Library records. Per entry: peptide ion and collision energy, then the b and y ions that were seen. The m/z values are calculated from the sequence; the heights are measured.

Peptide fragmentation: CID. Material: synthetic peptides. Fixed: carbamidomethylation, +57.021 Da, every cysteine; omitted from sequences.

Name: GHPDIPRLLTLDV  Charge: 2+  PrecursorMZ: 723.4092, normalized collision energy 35
233.1132; 2 y2 | 292.1404; 1 b3 | 309.1557; 1 b6^2 | 346.1973; 1 y3
387.2063; 1 b7^2 | 407.1674; 5 b4 | 415.2607; 1 y7^2 | 443.7483; 1 b8^2
447.2449; 2 y4 | 500.2903; 1 b9^2 | 520.2514; 11 b5 | 520.3292; 11 y9^2
550.8142; 4 b10^2 | 560.3290; 2 y5 | 577.8426; 1 y10^2 | 607.3562; 10 b11^2
617.3042; 3 b6 | 626.3690; 26 y11^2 | 664.8697; 30 b12^2 | 694.8984; 5 y12^2
773.4053; 1 b7 | 829.5142; 1 y7 | 886.4894; 2 b8 | 926.5670; 23 y8
999.5734; 6 b9 | 1039.6510; 10 y9 | 1100.6211; 1 b10 | 1154.6780; 3 y10
1213.7052; 2 b11 | 1251.7307; 100 y11

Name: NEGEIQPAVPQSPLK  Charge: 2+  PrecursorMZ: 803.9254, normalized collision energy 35
244.0928; 2 b2 | 260.1969; 1 y2 | 301.1143; 1 b3 | 357.2496; 2 y3
430.1569; 10 b4 | 444.2816; 2 y4 | 468.7793; 1 y9^2 | 543.2409; 12 b5
572.3402; 1 y5 | 589.3506; 1 y11^2 | 669.3930; 100 y6 | 671.2995; 28 b6
682.3826; 5 y13^2 | 746.9039; 1 y14^2 | 768.3522; 5 b7 | 768.4614; 5 y7
839.3893; 3 b8 | 839.4985; 3 y8 | 936.5513; 80 y9 | 938.4578; 64 b9
1035.5105; 1 b10 | 1064.6099; 29 y10 | 1163.5691; 2 b11 | 1177.6940; 11 y11
1250.6012; 2 b12 | 1306.7366; 1 y12 | 1347.6539; 1 b13 | 1363.7579; 1 y13
1460.7380; 1 b14

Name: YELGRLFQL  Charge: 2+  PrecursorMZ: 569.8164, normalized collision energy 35
260.1605; 6 y2 | 293.1132; 32 b2 | 310.1635; 1 b5^2 | 367.2214; 1 y6^2
406.1973; 7 b3 | 407.2289; 8 y3 | 423.7634; 9 y7^2 | 440.2398; 3 b7^2
463.2187; 16 b4 | 488.2847; 2 y8^2 | 504.2691; 100 b8^2 | 520.3130; 5 y4
619.3198; 6 b5 | 676.4141; 2 y5 | 732.4039; 12 b6 | 733.4355; 23 y6
846.5196; 53 y7 | 879.4723; 28 b7 | 975.5622; 2 y8 | 1007.5309; 4 b8

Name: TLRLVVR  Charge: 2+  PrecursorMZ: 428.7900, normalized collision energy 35
175.1190; 50 y1 | 215.1390; 10 b2 | 242.6657; 1 b4^2 | 243.6736; 1 y4^2
274.1874; 8 y2 | 292.2000; 3 b5^2 | 321.7241; 7 y5^2 | 341.7342; 3 b6^2
371.2401; 14 b3 | 373.2558; 15 y3 | 378.2661; 8 y6^2 | 484.3242; 5 b4
486.3398; 47 y4 | 583.3926; 38 b5 | 642.4410; 2 y5 | 682.4610; 100 b6
755.5250; 1 y6